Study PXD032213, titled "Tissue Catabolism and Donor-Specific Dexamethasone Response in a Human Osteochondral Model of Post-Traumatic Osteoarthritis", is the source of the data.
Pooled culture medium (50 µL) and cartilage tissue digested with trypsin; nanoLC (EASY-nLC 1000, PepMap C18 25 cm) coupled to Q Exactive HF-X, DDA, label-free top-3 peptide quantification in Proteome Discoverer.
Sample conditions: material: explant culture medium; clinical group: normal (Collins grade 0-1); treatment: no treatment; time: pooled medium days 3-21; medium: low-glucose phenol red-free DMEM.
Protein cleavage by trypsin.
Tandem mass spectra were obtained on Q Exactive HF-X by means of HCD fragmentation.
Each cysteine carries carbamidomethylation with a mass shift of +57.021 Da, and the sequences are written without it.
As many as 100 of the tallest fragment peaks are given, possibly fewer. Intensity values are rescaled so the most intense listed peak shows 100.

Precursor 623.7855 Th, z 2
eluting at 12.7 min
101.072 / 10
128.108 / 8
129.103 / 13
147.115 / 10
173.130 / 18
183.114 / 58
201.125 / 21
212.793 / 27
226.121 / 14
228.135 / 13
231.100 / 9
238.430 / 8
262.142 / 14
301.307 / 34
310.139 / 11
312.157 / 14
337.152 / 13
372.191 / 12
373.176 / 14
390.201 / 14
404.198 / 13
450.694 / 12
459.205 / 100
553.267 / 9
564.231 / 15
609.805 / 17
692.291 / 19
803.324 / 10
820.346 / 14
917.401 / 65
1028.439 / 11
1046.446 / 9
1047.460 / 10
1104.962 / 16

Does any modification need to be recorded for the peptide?
No reportable modification.

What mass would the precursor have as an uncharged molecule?
That works out to 1245.556 Da: (m/z − 1.00728) × 2.

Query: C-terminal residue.
Lysine, symbol K.

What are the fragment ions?
101.072 → imm Q
129.103 → y1-H2O
147.115 → y1
173.130 → a2
183.114 → b2-H2O
201.125 → b2
226.121 → int. PQ
231.100 → int. TE
312.157 → b3-H2O
404.198 → y3
450.694 → y7-NH3^2
459.205 → y7^2
564.231 → y4
692.291 → y5
803.324 → y6-NH3
820.346 → y6
917.401 → y7
1028.439 → y8-H2O
1046.446 → y8
1047.460 → y8 iso1

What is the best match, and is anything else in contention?
VTEPQQCCPK
Posterior probability: 0.99

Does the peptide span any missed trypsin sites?
No missed sites.

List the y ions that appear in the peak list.
y1, y3, y4, y5, y6, y7 and y8.